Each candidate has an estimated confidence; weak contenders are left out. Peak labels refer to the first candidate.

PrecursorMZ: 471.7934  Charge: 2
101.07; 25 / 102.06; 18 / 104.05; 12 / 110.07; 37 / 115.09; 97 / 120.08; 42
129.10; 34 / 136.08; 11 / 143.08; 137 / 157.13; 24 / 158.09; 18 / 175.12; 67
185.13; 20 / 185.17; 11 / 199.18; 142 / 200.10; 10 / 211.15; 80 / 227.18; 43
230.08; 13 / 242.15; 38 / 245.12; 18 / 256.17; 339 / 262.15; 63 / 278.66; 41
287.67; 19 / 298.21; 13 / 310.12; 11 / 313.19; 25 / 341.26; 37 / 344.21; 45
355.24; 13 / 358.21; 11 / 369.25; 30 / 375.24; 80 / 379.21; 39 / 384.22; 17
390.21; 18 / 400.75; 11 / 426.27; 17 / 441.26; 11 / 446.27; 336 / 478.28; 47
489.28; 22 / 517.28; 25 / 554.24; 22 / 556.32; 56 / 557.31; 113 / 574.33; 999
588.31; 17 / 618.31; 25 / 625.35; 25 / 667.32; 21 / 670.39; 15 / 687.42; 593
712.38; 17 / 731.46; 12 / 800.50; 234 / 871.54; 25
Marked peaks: y5 at 574.33, y6 at 687.42, b3 at 256.17, y4 at 446.27, y7 at 800.50, internal-LI-28 at 199.18, b2 at 143.08, y5-17 at 557.31, a2 at 115.09, y3 at 375.24, y1 at 175.12, y2 at 262.15, y5-18 at 556.32, y6^2 at 344.21, internal-LI at 227.18, y5-18^2 at 278.66, internal-IQ at 242.15, a4 at 341.26, b4 at 369.25, internal-IQA at 313.19, immonium Q at 101.07, y8 at 871.54, internal-AL-28 at 157.13, internal-AL at 185.13, y5^2 at 287.67, y1-17 at 158.09, y2-17 at 245.12, internal-ALIQ at 426.27, y6-17 at 670.39, internal-LIQ at 355.24, internal-ALI at 298.21, y3-17 at 358.21, y7^2 at 400.75, internal-QA at 200.10
Putative peptide: AALIQALSR
Match confidence: confident, 99%
Mods: none
Formula: C41H75N13O12
Monoisotopic mass: 941.5658 Da
Intensity explained: 87%
Bond coverage: 8 of 8
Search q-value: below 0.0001
Protein's organism: Nitratidesulfovibrio vulgaris
Probably mixed in: DGHPFLMEVNTR (3+), giving b3 at 310.12, y3 at 390.21, y4 at 489.28, b5 at 554.24, b6 at 667.32

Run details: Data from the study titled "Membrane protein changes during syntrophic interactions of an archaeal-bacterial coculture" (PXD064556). Species in the dataset: Nitratidesulfovibrio vulgaris str. Hildenborough and Methanococcus maripaludis S2. Recorded for this sample: material: whole cells; medium: CCMA medium, anaerobic, 37 °C; time: stationary phase. Digestion protease: trypsin. Instrument: Orbitrap Exploris 480; fragmentation: HCD.